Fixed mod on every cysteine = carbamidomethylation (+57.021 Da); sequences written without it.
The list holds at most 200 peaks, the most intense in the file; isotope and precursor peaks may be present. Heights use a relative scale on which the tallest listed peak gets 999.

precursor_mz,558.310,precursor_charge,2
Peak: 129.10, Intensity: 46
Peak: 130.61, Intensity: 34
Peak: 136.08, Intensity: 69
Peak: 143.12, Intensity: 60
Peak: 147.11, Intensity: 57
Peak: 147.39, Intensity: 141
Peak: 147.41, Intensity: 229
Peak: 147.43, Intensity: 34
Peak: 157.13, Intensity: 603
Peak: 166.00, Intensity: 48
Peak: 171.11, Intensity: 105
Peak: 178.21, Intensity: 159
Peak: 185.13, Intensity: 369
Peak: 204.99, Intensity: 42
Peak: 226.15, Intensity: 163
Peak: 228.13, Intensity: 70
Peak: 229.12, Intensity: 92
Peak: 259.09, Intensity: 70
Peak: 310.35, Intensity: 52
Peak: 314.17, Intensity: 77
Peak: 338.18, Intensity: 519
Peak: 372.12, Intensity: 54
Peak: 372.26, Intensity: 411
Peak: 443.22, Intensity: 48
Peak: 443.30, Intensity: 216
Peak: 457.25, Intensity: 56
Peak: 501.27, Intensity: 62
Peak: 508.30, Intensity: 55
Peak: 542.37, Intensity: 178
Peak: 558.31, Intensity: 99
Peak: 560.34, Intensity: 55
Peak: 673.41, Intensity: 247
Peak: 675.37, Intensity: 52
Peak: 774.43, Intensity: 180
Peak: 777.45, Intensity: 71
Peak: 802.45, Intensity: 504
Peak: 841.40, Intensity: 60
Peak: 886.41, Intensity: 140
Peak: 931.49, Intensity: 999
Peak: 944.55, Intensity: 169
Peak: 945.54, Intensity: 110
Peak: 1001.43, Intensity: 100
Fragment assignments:
129.10 → y_1-H2O
143.12 → internal VA-CO
147.11 → y_1
157.13 → a_2
171.11 → internal VA
185.13 → b_2
226.15 → internal PK
259.09 → internal EE
314.17 → b_3
372.26 → y_3
443.22 → b_4
443.30 → y_4
457.25 → y_8-H2O²⁺
542.37 → y_5
558.31 → precursor²⁺
673.41 → y_6
802.45 → y_7
841.40 → b_8
931.49 → y_8
Peptide matches:
1) ALEEMVAPKK (confidence 99%)
Modified residues: none; Precursor neutral mass: 1114.605 Da; Stretches of unproven order: A1-L2

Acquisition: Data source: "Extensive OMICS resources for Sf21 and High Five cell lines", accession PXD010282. Species listed for the study: Spodoptera frugiperda and Trichoplusia ni. Recorded for this sample: strain: High Five; material: cells; extract: tryptic peptides, high pH reversed-phase prefractionated; method: MaxQuant Andromeda peak list, HCD FTMS. Proteins were cut into peptides with trypsin. The software merged each recognised isotope cluster into one peak at charge 1.